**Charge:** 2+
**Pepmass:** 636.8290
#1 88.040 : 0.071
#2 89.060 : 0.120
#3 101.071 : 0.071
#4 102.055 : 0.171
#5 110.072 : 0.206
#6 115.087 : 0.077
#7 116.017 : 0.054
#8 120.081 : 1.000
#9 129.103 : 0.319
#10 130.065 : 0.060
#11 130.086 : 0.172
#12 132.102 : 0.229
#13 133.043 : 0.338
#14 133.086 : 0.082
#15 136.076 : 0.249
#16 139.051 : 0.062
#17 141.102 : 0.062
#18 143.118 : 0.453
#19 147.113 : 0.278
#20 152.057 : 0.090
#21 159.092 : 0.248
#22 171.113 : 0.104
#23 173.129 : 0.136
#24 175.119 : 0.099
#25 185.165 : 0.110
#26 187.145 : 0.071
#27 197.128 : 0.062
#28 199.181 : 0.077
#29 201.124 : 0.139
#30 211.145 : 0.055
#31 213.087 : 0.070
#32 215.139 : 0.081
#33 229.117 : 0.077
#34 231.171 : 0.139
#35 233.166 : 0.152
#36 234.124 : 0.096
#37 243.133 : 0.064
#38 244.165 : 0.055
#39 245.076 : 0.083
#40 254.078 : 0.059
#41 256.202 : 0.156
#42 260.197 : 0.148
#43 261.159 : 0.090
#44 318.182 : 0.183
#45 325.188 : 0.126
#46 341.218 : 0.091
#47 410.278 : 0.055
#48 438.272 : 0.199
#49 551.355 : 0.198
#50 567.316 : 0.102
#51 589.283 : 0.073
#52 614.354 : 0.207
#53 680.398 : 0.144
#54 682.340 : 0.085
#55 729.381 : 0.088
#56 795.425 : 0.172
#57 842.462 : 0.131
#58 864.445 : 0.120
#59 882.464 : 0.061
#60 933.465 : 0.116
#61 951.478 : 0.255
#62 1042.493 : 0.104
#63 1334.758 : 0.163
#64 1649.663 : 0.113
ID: IPGGIIEDSC(cam)VL
Match probability: 0.99
PTMs: carbamidomethylation on C10
Share of listed intensity explained: 23%
From protein: T-complex protein 1 subunit gamma (Cct3, P80318)
Position in protein: 204-215
Protein's organism: Mus musculus
Observed mass: 1271.643 Da
Stretches of unproven order: I1-P2
Peak assignments:
y1: 132.102
y2: 231.171
b2: 211.145
b4: 325.188
b5: 438.272
b6: 551.355
b7: 680.398
b8: 795.425
b9: 882.464
b10: 1042.493
b9-18: 864.445
a5: 410.278
Imm-D: 88.040
Imm-E: 102.055
Imm-C(cam): 133.043

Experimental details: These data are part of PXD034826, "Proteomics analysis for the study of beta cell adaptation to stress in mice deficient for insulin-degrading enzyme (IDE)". The sample comes from Mus musculus. Conditions of this sample: strain: NOD; material: pancreatic islets. The peptides come from proteins digested with trypsin. Measured on timsTOF. Charge deconvolution was applied to those fragments whose charge was readable.